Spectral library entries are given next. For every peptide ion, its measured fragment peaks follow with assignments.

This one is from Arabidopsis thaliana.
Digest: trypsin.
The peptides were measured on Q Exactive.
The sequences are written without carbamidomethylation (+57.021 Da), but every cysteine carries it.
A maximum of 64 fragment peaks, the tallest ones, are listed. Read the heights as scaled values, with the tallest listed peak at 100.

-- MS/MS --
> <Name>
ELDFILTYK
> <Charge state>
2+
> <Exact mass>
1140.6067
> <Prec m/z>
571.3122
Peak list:
310.177 43 "y2";
340.141 32;
411.227 62 "y3";
459.206 25;
487.220 24 "b4-H2O";
506.314 13;
524.309 87 "y4";
554.297 11;
637.392 79 "y5";
784.459 55 "y6";
899.488 100 "y7"
Confidence: 99%

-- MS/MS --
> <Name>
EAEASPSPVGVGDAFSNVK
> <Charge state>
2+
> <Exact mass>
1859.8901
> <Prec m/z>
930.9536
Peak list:
330.128 6 "b3";
383.165 5;
447.260 4 "y4";
470.189 5 "b5-H2O";
488.206 3 "b5";
595.317 13 "y12^2+";
665.360 6 "y6";
687.352 8 "y14^2+";
837.408 23 "y8";
993.501 32 "y10";
1189.621 39 "y12";
1276.671 10 "y13";
1373.703 100 "y14";
1460.742 20 "y15"
Confidence: 99%

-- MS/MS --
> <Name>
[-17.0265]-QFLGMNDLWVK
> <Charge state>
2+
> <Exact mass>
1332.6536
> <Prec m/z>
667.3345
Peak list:
359.031 48;
372.199 48 "b3";
418.134 12;
429.211 51 "b4";
432.254 37 "y3";
529.238 23 "internal-NDLW";
531.215 16;
545.349 16 "y4";
628.311 11;
660.366 17 "y5";
717.212 36;
774.413 64 "y6";
905.442 48 "y7";
962.479 100 "y8"
Confidence: 99%

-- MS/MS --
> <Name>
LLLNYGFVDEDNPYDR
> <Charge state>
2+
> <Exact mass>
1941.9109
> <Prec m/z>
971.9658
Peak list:
300.160 6;
391.205 5;
440.224 4;
454.304 4 "b4";
550.258 14 "y4";
571.316 3;
636.302 6;
664.303 19 "y5";
692.871 3;
711.830 3;
717.101 3;
749.388 3;
779.339 8 "y6";
878.455 3;
903.497 3 "b8-NH3";
908.366 14 "y7";
1023.403 29 "y8";
1122.464 39 "y9";
1202.621 5;
1259.625 24;
1269.541 21 "y10";
1326.559 100 "y11";
1383.714 6;
1430.616 6;
1489.630 44 "y12";
1530.797 9;
1603.670 44 "y13";
1716.756 12 "y14"
Confidence: 99%

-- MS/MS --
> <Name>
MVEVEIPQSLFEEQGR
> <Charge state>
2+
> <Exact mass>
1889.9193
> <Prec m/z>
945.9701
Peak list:
360.154 7 "b3";
459.224 3 "b4";
560.273 2 "a5";
572.319 2;
588.270 5 "b5";
602.280 2;
618.284 1 "y5";
716.406 2;
794.745 1;
802.329 1;
878.442 1 "y7";
940.979 2;
965.475 3 "y8";
1049.306 2;
1093.535 2 "y9";
1107.048 2;
1120.079 6;
1122.196 2;
1165.545 3;
1172.577 2 "y10-H2O";
1190.583 100 "y10";
1303.677 9 "y11";
1432.699 16 "y12";
1531.778 5 "y13"
Confidence: 99%